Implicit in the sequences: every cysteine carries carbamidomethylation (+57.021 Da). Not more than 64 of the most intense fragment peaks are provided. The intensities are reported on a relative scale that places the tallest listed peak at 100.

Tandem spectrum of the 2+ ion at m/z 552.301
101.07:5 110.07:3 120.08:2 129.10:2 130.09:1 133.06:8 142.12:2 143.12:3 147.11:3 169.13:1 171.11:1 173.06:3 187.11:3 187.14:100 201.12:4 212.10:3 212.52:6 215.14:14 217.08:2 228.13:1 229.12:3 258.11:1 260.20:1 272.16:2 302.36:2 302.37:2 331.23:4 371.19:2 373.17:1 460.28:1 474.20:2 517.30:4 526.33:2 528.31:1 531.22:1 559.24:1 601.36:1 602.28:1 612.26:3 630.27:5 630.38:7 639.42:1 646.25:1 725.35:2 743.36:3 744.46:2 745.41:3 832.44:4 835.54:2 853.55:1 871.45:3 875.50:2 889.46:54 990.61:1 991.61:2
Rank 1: TIGSDLGEAIK - 0.99
Modifications: none | Elemental formula: C47H82N12O18 | Calculated mass: 1102.5870 Da | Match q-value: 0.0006 | Protein: Sec-independent protein translocase protein TatA (tatA, Q5X0X3) | Taxon: Legionella pneumophila | Residues the ladder does not order: T1-I2
Ions assigned:
- 147.11: y1
- 260.20: y2
- 331.23: y3
- 460.28: y4
- 517.30: y5
- 630.38: y6
- 745.41: y7
- 832.44: y8
- 889.46: y9
- 215.14: b2
- 272.16: b3
- 129.10: y1-H2O
- 130.09: y1-NH3
- 871.45: y9-H2O
- 187.14: a2
- 143.12: internal-IG-CO
- 171.11: internal-IG
- 201.12: internal-DL-CO
- 229.12: internal-DL
- 258.11: internal-GEA
- 371.19: internal-LGEA
- 373.17: internal-IGSD

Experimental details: Derived from Legionella pneumophila. Protein digestion was performed with trypsin. Measured on Q Exactive (HCD).